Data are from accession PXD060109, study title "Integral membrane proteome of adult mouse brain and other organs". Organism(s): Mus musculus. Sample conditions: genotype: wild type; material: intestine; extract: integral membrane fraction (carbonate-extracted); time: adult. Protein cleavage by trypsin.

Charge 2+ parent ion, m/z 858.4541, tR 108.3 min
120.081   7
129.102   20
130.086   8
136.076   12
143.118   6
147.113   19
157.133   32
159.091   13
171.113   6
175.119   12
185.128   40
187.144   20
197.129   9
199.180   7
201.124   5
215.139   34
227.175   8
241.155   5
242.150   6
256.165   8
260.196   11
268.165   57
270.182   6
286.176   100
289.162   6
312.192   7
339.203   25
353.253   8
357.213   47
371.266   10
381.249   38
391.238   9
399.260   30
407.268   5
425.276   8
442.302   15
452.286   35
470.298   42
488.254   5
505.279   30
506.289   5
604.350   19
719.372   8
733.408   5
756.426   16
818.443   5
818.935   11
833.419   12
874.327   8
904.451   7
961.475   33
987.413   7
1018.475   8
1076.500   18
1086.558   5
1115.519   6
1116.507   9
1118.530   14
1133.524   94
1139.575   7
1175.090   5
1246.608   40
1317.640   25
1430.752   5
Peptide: AITLAIGDGANDVNMIK
Probability correct: 0.99
Elemental formula: C73H126N20O25S
Monoisotopic mass: 1714.8924 Da
Precursor mass error: +0.7 ppm
Matched intensity: 75%
Cleavages seen: 15 of 16
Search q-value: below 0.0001
From protein: Phospholipid-transporting ATPase IC (Atp8b1, Q148W0)
Protein's organism: Mus musculus
Precursor neutral mass: 1714.894 Da
Peak annotations:
129.102 → y1-18
130.086 → y1-17
143.118 → internal-IG-28
147.113 → y1
157.133 → a2
171.113 → internal-IG
185.128 → b2
187.144 → internal-IT-28
197.129 → internal-IT-18
215.139 → internal-IT
242.150 → internal-AIG
260.196 → y2
268.165 → b3-18
286.176 → b3
371.266 → a4
381.249 → b4-18
391.238 → y3
399.260 → b4
442.302 → a5
452.286 → b5-18
470.298 → b5
488.254 → y4-17
505.279 → y4
604.350 → y5
719.372 → y6
833.419 → y7
904.451 → y8
961.475 → y9
1076.500 → y10
1115.519 → y11-18
1116.507 → y11-17
1133.524 → y11
1246.608 → y12
1317.640 → y13